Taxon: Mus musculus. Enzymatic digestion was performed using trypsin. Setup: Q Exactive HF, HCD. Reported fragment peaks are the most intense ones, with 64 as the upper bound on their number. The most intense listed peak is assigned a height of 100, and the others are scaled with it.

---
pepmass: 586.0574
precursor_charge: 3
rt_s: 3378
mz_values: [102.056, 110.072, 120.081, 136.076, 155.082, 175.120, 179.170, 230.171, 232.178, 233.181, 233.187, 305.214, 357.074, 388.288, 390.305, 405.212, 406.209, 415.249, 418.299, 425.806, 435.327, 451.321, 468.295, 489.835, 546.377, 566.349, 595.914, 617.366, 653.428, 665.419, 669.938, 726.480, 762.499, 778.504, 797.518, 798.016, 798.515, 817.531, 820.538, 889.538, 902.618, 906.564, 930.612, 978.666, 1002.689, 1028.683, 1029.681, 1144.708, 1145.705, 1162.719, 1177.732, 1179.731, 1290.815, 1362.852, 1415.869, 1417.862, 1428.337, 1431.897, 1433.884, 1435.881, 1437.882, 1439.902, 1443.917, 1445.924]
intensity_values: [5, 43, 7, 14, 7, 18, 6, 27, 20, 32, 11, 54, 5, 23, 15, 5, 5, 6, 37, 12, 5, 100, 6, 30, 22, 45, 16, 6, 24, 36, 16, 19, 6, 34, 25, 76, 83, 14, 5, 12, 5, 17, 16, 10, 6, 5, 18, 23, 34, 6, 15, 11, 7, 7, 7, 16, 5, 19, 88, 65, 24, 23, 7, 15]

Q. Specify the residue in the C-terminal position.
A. Lysine (K).

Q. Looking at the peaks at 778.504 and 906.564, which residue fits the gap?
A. Between the peaks lies a gap of 128.060, matching glutamine (Q), for which the residue mass is 128.059.

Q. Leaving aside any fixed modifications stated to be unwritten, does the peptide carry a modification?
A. Yes, a TMTpro tag on the N-terminus, a TMTpro tag on K2 and a TMTpro tag on K7.

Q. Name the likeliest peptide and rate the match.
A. {"(tmtpro)-LK(tmtpro)QLVDK(tmtpro)": "near certain"}

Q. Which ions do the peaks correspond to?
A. 305.214 [whole tag] | 390.305 [a1] | 418.299 [b1] | 425.806 [b2^2] | 451.321 [y1] | 489.835 [b3^2] | 546.377 [b4^2] | 566.349 [y2] | 595.914 [b5^2] | 653.428 [b6^2] | 665.419 [y3] | 669.938 [y6^2] | 778.504 [y4] | 889.538 [y5-NH3] | 906.564 [y5] | 978.666 [b3]

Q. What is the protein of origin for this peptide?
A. Desmoplakin (Dsp, E9Q557), residues 1498 to 1504.